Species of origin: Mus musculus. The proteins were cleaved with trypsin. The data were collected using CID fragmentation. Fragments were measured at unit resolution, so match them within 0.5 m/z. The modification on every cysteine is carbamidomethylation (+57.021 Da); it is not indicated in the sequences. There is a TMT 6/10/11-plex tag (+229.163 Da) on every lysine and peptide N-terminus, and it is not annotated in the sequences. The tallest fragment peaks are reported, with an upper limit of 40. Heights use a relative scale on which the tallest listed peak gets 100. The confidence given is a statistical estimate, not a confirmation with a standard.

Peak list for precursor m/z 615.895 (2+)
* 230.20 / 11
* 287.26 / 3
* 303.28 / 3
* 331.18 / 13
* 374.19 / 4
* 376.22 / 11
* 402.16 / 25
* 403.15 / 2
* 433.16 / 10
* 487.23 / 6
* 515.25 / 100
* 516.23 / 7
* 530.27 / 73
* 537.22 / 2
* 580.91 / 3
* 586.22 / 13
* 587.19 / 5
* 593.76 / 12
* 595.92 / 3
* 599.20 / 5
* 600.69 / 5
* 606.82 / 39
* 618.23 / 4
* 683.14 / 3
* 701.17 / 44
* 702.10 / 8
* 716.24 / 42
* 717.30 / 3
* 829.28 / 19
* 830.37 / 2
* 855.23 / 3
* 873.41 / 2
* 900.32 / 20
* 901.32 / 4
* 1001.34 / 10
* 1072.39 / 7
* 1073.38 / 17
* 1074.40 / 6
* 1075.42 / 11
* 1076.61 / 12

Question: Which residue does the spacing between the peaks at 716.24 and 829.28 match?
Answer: Gap: 113.04 | Match: leucine or isoleucine (L/I) | Residue mass: 113.08

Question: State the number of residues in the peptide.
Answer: Its length is 8 residues.

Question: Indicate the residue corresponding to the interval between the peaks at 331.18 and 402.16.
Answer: Observed 70.98, residue mass 71.04, matched to alanine (A).

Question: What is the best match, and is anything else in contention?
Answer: {"TALVSPGK": "99%"}

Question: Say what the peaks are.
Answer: 303.28 [a1], 331.18 [b1], 374.19 [a2], 376.22 [y1], 402.16 [b2], 403.15 [b2 M+1], 433.16 [y2], 487.23 [a3], 515.25 [b3], 516.23 [b3 M+1], 530.27 [y3], 586.22 [a4], 599.20 [y4-H2O], 606.82 [precursor-H2O 2+], 683.14 [b5-H2O], 701.17 [b5], 702.10 [b5 M+1], 716.24 [y5], 717.30 [y5 M+1], 829.28 [y6], 830.37 [y6 M+1], 855.23 [b7], 900.32 [y7], 901.32 [y7 M+1]

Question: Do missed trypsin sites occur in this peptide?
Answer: Count: 0.

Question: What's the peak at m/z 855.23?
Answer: m/z 855.23 = b7; the first 7 residues (TALVSPG), charge 1+.

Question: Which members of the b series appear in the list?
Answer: b1, b2, b3, b5 and b7.